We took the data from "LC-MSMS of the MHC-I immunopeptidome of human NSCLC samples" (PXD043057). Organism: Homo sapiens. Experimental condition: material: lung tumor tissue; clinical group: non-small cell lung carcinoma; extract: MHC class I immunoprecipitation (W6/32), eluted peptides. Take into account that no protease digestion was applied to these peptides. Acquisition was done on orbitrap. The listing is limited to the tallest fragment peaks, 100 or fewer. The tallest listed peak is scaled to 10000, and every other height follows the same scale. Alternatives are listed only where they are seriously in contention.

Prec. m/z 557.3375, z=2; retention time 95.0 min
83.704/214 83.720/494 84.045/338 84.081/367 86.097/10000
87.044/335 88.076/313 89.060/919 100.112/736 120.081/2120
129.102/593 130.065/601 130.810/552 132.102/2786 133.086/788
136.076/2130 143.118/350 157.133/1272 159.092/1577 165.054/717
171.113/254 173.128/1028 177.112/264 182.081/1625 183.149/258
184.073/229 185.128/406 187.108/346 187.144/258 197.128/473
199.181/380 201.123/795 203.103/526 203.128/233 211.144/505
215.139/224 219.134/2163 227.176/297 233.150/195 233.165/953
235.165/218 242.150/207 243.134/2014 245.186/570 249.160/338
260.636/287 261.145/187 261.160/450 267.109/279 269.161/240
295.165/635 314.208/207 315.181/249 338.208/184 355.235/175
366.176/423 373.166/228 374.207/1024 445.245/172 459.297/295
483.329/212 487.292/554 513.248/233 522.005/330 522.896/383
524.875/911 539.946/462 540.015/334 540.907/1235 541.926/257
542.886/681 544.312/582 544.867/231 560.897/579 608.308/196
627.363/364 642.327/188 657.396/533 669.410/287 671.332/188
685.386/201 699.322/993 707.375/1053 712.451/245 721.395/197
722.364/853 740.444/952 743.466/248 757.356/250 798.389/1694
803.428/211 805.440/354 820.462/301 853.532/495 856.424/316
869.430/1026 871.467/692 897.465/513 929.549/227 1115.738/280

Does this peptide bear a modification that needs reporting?
No modification to report.

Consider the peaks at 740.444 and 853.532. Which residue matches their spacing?
Observed difference: 113.088. Matching residue: leucine or isoleucine (L/I). Residue mass: 113.084.

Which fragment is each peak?
y1 +L 132.102; y2 +E 261.145; y6 743.466; y7 +W 929.549; b2 +AL 185.128; b5 +WKQ 627.363; b6 +L 740.444; b7 +L 853.532; y2-H2O 243.134; a2 157.133; a6 712.451; int QLL 355.235; int KQLL 483.329; imm(E-H2O) 84.045; imm(K-NH3) 84.081; imm(L/I) 86.097; imm(W) 159.092

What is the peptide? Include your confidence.
1. ALWKQLLEL (confidence 99%)

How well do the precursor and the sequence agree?
Error in ppm: +1.0 (calculated m/z 557.3370).

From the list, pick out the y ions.
y1, y2, y6 and y7.

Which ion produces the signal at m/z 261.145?
The ion y2 accounts for m/z 261.145: the last 2 residues (EL), charge 1+.

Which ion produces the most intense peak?
The peak at m/z 86.097 is imm(L/I): the immonium ion of leucine or isoleucine.